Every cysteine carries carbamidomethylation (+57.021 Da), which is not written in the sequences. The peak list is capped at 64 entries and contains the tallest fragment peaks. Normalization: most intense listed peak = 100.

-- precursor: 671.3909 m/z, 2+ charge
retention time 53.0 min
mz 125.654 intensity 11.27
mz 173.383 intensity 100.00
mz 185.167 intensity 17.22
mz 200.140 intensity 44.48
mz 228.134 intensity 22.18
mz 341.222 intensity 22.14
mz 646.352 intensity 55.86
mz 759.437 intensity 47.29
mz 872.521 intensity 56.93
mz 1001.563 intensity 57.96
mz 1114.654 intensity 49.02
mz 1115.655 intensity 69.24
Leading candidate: NLLEILAALTDR, high
PTMs: none | Chemical formula: C59H104N16O19 | Calculated monoisotopic mass: 1340.7664 Da | Bonds covered: 5 of 11 | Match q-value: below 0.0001 | Protein: Tryptophan--tRNA ligase (trpS, A0A0D8FX80) | Protein positions: 246-257 | Order taken from the database: N1-L2, A7-R12
Peak assignments:
mz 125.654 intensity 11.27 n/a
mz 173.383 intensity 100.00 n/a
mz 185.167 intensity 17.22 n/a
mz 200.140 intensity 44.48 a2
mz 228.134 intensity 22.18 b2
mz 341.222 intensity 22.14 b3
mz 646.352 intensity 55.86 y6
mz 759.437 intensity 47.29 y7
mz 872.521 intensity 56.93 y8
mz 1001.563 intensity 57.96 y9
mz 1114.654 intensity 49.02 y10
mz 1115.655 intensity 69.24 n/a

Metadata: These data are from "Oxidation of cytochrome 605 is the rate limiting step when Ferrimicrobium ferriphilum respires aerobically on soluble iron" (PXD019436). The origin of the sample is Ferrimicrobium acidiphilum DSM 19497. The proteins underwent trypsin digestion. Instrument = Orbitrap Fusion; fragmentation = HCD.